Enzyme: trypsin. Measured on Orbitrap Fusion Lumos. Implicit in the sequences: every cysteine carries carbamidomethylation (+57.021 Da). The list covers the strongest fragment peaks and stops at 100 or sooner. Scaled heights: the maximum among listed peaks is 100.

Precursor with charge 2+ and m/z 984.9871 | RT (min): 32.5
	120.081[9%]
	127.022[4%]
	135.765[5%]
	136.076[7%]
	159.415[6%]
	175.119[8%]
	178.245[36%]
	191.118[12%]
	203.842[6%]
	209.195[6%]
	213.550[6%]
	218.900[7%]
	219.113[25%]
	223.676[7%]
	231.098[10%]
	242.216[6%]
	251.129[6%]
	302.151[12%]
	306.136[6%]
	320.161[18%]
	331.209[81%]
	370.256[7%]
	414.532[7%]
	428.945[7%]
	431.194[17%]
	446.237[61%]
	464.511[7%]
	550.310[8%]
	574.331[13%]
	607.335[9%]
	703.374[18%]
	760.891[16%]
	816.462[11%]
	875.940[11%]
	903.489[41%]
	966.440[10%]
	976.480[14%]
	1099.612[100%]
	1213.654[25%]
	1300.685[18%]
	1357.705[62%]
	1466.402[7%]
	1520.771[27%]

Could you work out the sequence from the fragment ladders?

The precursor ion at m/z 984.9871 carries charge 2+, so its neutral mass is 1967.960 Da.

With water plus a proton (19.018) as the starting point, the y ladder from the C-terminus reads:
y1 175.119: +156.101 = R
y? 331.209: +156.090 = a gap that could be R, or G + V
y? 446.237: +115.028 = a mass that would fit D
y? 574.331: +128.094 = K
y? 703.374: +129.043 = E
y? 816.462: +113.088 = L/I
y? 903.489: +87.027 = S
y? 1099.612: +196.123 = a gap that could be P + V
y? 1213.654: +114.042 = N
y? 1300.685: +87.031 = S
y? 1357.705: +57.020 = G
y? 1520.771: +163.066 = Y
Final y -> MH+: 448.20 = a stretch of undetermined residues

b-ion series, N-terminus onward, starting at 1.007 (a proton):
b2 219.113: +218.106 = a gap that could be A + F
b3 320.161: +101.048 = T

From b 320.161, y 1520.771 and the neutral mass: 129.04 = E

Result: <218.106>TEYGSN<196.123>SLEK<115.028><156.090>R, incomplete where a mass is shown. Any L could be I.

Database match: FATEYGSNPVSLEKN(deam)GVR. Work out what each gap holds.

FA weighs 218.106, for the gap of 218.106.
PV weighs 196.121, for the gap of 196.123.
N(deam) weighs 115.027, for the gap of 115.028.
GV weighs 156.090, for the gap of 156.090.
Its calculated mass is 1967.959 Da, and the precursor gives 1967.960.

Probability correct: 0.99
What each peak is: 120.08 is Imm-F, 136.08 is Imm-Y, 175.12 is y1, 191.12 is a2, 219.11 is b2, 231.10 is internal-TE, 302.15 is b3-H2O, 320.16 is b3, 331.21 is y3, 431.19 is b4-H2O, 446.24 is y4, 550.31 is y10^2, 574.33 is y5, 607.34 is y11^2, 703.37 is y6, 760.89 is y14^2, 816.46 is y7, 875.94 is y16^2, 903.49 is y8, 976.48 is p-NH3^2, 1099.61 is y10, 1213.65 is y11, 1300.69 is y12, 1357.71 is y13, 1520.77 is y14